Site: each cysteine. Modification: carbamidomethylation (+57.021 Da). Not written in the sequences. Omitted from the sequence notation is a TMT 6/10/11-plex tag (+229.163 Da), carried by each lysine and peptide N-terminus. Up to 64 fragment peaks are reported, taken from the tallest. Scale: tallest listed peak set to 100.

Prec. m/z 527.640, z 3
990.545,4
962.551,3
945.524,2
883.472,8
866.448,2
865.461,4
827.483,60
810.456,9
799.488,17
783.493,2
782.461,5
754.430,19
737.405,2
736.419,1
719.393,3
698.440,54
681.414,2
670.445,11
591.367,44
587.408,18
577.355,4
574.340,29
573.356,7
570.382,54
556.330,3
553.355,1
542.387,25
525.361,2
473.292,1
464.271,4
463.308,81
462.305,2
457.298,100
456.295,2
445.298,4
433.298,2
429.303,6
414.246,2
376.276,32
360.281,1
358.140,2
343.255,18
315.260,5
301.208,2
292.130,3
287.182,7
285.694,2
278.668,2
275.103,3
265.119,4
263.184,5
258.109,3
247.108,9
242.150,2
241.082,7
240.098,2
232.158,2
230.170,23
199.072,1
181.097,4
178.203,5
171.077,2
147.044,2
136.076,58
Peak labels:
- 376.276: y1 +K
- 463.308: y2 +S
- 232.158: y2++
- 591.367: y3 +Q
- 754.430: y4 +Y
- 883.472: y5 +E
- 343.255: b1 +L
- 457.298: b2 +N
- 570.382: b3 +L
- 698.440: b4 +Q
- 827.483: b5 +E
- 990.545: b6 +Y
- 445.298: y2-H2O
- 573.356: y3-H2O
- 574.340: y3-NH3
- 287.182: y3-H2O++
- 736.419: y4-H2O
- 737.405: y4-NH3
- 865.461: y5-H2O
- 866.448: y5-NH3
- 553.355: b3-NH3
- 681.414: b4-NH3
- 810.456: b5-NH3
- 315.260: a1
- 429.303: a2
- 542.387: a3
- 670.445: a4
- 799.488: a5
- 962.551: a6
- 240.098: internal QE-H2O
- 242.150: internal LQ
- 258.109: internal QE
- 292.130: internal YQ
- 136.076: Y immonium
- 230.170: cleaved tag
Top candidate: LNLQEYQSK 99%
Calculated monoisotopic mass: 1579.8976 Da; Share of listed intensity explained: 87%; Cleavages seen: 8 of 8; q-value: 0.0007; From protein: Succinate--CoA ligase [GDP-forming] subunit beta, mitochondrial (Suclg2, Q9Z2I8); Protein positions: 39-47; Protein's organism: Mus musculus; Specificity: one end was not made by the enzyme; Order not fixed by the main ion series: none

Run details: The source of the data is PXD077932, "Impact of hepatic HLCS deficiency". Sample species: Mus musculus. The sample: run type: fraction series; material: liver; genotype: Hlcs floxed; time: 24 h fasted; tmt mix: eGFP-injected control and iCre-injected Hlcs liver knockout; fraction: 8. The protease here was trypsin. The peptide ions were fragmented by HCD; the mass spectrometer was Orbitrap Fusion Lumos.